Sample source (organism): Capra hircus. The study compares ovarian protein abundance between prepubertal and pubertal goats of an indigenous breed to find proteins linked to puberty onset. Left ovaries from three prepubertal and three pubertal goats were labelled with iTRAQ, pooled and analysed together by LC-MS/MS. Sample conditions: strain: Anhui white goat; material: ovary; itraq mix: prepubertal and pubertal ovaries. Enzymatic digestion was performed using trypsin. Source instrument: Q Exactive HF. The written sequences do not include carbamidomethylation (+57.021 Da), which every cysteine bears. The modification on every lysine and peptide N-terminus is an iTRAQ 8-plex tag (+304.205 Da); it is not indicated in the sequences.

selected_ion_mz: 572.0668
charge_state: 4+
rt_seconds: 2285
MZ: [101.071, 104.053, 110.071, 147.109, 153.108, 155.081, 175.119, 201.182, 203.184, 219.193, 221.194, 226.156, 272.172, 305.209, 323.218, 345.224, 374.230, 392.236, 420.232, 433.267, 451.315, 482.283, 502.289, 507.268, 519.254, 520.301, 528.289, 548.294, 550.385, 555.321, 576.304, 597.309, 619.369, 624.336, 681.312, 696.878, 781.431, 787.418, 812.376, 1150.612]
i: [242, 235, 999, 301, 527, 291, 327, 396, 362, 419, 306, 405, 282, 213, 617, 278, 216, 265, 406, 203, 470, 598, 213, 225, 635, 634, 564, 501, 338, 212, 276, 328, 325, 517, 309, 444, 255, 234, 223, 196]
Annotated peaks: 110.071 (immonium H) | 520.301 (b2+) | 528.289 (y5+) | 624.336 (y11++) | 175.119 (y1+) | 619.369 (b3+) | 101.071 (immonium Q) | 502.289 (b2-H2O+) | 1150.612 (y10+)
First choice: SQVPPGPAPPLQFHPQGAR, probability 90%
Mods: only the fixed ones
Calculated mass: 2284.2383 Da
Precursor error: -0.1 ppm
Bond coverage: 6 of 18
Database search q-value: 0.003
Measured neutral mass: 2284.238 Da